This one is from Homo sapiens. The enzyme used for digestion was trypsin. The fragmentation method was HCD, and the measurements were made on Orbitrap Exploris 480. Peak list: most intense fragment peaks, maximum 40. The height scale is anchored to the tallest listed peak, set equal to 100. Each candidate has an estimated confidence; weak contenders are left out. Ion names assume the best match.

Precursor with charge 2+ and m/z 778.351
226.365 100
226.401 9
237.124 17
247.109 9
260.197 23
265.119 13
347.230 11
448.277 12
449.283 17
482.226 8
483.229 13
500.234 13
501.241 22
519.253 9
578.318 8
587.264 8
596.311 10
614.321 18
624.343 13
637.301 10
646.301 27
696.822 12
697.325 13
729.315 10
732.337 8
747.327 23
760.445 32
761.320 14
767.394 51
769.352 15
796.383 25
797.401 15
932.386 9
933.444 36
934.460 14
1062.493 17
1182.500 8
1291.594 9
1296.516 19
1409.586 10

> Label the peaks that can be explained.
260.197 → y2+
624.343 → y5+
796.383 → y7+
933.444 → y8+
1062.493 → y9+
1291.594 → y11+
646.301 → y11++
696.822 → y12++
265.119 → b2+
932.386 → b8+
1296.516 → b11+
1409.586 → b12+
587.264 → y10-NH3++
637.301 → y11-H2O++
247.109 → b2-H2O+
237.124 → a2+
769.352 → precursor-H2O++
697.325 → y12++ isotope

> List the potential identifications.
YTTQEHGDYSNIK
Assignment confidence: 90%
Not ruled out: none

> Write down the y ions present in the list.
y2, y5, y7, y8, y9, y11 and y12.